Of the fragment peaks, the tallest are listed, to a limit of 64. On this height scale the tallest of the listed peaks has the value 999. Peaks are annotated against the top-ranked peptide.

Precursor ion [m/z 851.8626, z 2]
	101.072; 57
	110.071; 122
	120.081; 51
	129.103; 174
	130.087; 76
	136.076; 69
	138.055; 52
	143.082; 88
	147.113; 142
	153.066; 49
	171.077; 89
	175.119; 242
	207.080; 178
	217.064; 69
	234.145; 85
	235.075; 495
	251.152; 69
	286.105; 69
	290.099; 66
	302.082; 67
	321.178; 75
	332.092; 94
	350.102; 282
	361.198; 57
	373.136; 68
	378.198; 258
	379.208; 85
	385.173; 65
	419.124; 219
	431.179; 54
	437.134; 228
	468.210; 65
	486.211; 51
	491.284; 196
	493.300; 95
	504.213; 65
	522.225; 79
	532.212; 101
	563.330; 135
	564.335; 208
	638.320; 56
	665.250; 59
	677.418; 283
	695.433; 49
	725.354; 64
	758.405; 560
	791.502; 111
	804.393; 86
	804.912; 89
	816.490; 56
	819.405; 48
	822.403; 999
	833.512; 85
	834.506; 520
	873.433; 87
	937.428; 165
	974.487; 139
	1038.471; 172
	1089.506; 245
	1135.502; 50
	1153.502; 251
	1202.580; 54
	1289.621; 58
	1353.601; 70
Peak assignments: y_1-H2O at 129.103, y_1-NH3 at 130.087, y_1 at 147.113, b_2-CH4SO at 171.077, a_2 at 207.080, b_2-H2O at 217.064, y_2 at 234.145, b_2 at 235.075, b_3-CH4SO at 286.105, int. SDS at 290.099, y_3 at 321.178, b_3-H2O at 332.092, b_3 at 350.102, b_4-CH4SO at 373.136, y_4 at 378.198, b_4-H2O at 419.124, int. DSLD at 431.179, b_4 at 437.134, y_5 at 491.284, b_5-H2O at 532.212, y_6 at 638.320, b_6 at 665.250, y_7 at 725.354, y_8-CH4SO at 758.405, y_8-H2O at 804.393, y_8 at 822.403, y_9-CH4SO at 873.433, y_9 at 937.428, y_10-CH4SO at 974.487, y_10 at 1038.471, y_11-CH4SO at 1089.506, y_11-H2O at 1135.502, y_11 at 1153.502, y_13-CH4SO at 1289.621
Possible peptides:
- M[Oxidation]SDSLDTDPSM[Oxidation]LGSSK: high, 99%
PTMs: oxidation on M1 and oxidation on M11
Elemental formula: C66H111N17O31S2
Mass error: +1.9 ppm
Bonds covered: 14 of 15
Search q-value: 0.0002
Protein match: Ras-related protein Rab-3B (RAB3B, P20337)
Protein positions: 187-202
Organism: Homo sapiens
Neutral mass: 1701.711 Da

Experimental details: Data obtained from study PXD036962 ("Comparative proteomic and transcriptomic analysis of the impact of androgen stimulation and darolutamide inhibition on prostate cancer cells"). The sample was taken from Homo sapiens. Sample details: strain: VCaP; material: prostate cancer cell line. Digestion enzyme: trypsin. Measured on Q Exactive Plus (HCD).